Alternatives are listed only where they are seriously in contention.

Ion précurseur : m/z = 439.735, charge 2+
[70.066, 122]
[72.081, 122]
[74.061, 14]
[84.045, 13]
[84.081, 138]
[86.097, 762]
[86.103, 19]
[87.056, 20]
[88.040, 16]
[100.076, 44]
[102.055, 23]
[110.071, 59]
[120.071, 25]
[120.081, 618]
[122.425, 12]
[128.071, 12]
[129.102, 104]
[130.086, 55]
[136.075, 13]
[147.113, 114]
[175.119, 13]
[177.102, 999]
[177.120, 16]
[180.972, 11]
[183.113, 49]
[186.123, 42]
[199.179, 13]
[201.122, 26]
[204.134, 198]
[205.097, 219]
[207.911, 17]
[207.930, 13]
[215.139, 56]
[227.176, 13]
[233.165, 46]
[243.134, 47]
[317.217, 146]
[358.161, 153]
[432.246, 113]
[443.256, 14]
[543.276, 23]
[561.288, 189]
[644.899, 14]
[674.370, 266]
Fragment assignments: [(147.113, "y(1)"), (204.134, "y(2)"), (317.217, "y(3)"), (432.246, "y(4)"), (561.288, "y(5)"), (674.370, "y(6)"), (205.097, "b(2)"), (129.102, "y(1)-H2O"), (130.086, "y(1)-NH3"), (186.123, "y(2)-H2O"), (543.276, "y(5)-H2O"), (177.102, "a(2)"), (215.139, "internal-LE-CO"), (243.134, "internal-LE"), (358.161, "internal-LED"), (84.045, "Imm-E-H2O"), (84.081, "Imm-K-NH3"), (86.097, "Imm-L/I"), (88.040, "Imm-D"), (102.055, "Imm-E"), (120.081, "Imm-F")]
Peptide matches:
#1 GFLEDLGK (near certain)
Formula: C40H63N9O13
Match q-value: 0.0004
Protein match: 5'-nucleotidase, cytosolic IB (LOC100224575, H0ZSC4)
Residues: 251-258
Taxon: Taeniopygia guttata
Neutral mass: 877.455 Da
Order taken from the database: G1-F2

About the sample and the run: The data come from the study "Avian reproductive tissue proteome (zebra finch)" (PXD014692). Biological source: Taeniopygia guttata. The proteins were cleaved with trypsin. The measurements used Q Exactive as the mass spectrometer and HCD for fragmentation.